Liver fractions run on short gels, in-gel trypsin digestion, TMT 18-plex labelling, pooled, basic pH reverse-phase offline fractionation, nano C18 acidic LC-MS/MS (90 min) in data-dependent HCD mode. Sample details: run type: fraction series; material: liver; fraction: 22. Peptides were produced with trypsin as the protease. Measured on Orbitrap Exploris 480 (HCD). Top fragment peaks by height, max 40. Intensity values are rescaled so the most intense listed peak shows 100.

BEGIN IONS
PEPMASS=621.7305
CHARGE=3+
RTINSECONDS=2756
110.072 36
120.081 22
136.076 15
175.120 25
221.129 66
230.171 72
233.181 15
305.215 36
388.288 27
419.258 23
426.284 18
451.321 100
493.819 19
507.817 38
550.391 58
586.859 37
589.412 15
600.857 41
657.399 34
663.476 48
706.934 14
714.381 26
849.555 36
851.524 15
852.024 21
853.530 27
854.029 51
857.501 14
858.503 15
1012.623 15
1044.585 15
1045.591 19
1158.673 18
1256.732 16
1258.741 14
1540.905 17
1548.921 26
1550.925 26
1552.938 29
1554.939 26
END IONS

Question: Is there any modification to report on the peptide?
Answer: Affirmative: a TMTpro tag on the N-terminus, a TMTpro tag on K2 and a TMTpro tag on K7.

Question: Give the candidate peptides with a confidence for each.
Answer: (tmtpro)-NK(tmtpro)YWLVK(tmtpro)
Estimated confidence: 99%

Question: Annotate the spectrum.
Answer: immonium Y at 136.08, whole tag at 305.22, b1 at 419.26, b2++ at 426.28, y1 at 451.32, b3++ at 507.82, y2 at 550.39, b4++ at 600.86, b5++ at 657.40, y3 at 663.48, b6++ at 706.93, y4 at 849.56, y5 at 1012.62

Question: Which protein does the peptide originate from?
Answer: Procathepsin L (Ctsl, P06797), residues 293 to 299.

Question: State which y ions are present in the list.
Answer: y1, y2, y3, y4 and y5.